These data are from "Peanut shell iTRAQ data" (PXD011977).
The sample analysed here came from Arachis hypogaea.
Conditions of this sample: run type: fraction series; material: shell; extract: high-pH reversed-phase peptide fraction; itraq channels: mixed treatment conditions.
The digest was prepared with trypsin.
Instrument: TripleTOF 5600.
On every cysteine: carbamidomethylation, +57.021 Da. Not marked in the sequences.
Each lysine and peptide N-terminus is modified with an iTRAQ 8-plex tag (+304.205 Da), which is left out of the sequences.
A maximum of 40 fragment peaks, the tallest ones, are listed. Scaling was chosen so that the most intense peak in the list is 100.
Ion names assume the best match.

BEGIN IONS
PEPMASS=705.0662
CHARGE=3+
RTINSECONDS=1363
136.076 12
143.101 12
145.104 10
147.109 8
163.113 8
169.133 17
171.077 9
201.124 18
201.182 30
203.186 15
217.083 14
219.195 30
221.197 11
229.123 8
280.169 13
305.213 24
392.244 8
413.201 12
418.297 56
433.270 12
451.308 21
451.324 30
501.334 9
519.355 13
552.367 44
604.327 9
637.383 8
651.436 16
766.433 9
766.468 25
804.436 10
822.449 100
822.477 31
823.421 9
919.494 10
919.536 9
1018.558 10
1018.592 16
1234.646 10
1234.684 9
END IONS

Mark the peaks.
201.124 -> internal-VT, 217.083 -> internal-TD, 305.213 -> tag ion, 413.201 -> internal-TDPV, 418.297 -> b1, 451.324 -> y1, 501.334 -> b2-H2O, 552.367 -> y2, 651.436 -> y3, 766.468 -> y4, 804.436 -> b5-H2O, 822.449 -> b5, 919.494 -> b6, 1018.558 -> b7, 1234.646 -> b9

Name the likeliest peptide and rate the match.
ITSTDPVTDIDVTK
Match confidence: 99%

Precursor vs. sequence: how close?
Referenced to the computed m/z of 705.0665, the error is -0.4 ppm.

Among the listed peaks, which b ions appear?
b1, b5, b6, b7 and b9.